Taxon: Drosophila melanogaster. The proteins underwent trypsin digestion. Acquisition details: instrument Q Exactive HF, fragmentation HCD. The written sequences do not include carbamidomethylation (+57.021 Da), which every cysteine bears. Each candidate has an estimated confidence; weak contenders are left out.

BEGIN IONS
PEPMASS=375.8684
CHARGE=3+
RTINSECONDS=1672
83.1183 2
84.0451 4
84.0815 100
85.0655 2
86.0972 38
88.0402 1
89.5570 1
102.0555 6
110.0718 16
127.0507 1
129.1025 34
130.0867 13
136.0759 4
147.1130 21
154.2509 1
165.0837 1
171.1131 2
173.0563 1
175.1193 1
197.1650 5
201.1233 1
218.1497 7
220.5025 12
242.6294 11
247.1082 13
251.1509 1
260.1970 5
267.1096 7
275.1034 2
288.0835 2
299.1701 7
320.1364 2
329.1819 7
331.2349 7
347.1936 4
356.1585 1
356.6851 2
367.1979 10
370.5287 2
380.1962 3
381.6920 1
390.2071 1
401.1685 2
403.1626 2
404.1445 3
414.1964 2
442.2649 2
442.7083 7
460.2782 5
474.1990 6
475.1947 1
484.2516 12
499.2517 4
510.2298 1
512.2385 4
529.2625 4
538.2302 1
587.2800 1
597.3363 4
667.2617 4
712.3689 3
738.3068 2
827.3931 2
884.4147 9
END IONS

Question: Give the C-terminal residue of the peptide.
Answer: Lysine, K.

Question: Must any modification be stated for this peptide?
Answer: No, nothing to report.

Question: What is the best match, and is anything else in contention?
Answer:
1) KLGDDLHEAK (confidence 99%)

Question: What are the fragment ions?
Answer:
immonium E-H2O	84.05
immonium K-NH3	84.08
immonium L/I	86.10
immonium D	88.04
immonium E	102.06
immonium H	110.07
y(1)-H2O	129.10
y(1)-NH3	130.09
y(1)	147.11
internal LG	171.11
internal GD	173.06
y(2)-NH3	201.12
y(2)	218.15
y(4)^2+	242.63
internal LH	251.15
internal HE	267.11
internal GDD	288.08
y(5)^2+	299.17
y(3)-H2O	329.18
y(3)	347.19
y(6)^2+	356.69
internal LHE	380.20
b(7)-NH3^2+	381.69
b(7)^2+	390.21
internal LGDD	401.17
y(7)^2+	414.20
y(8)^2+	442.71
y(4)	484.25
y(9)^2+	499.25
b(5)-NH3	512.24
b(5)	529.26
y(5)	597.34
y(6)	712.37
y(7)	827.39
y(8)	884.41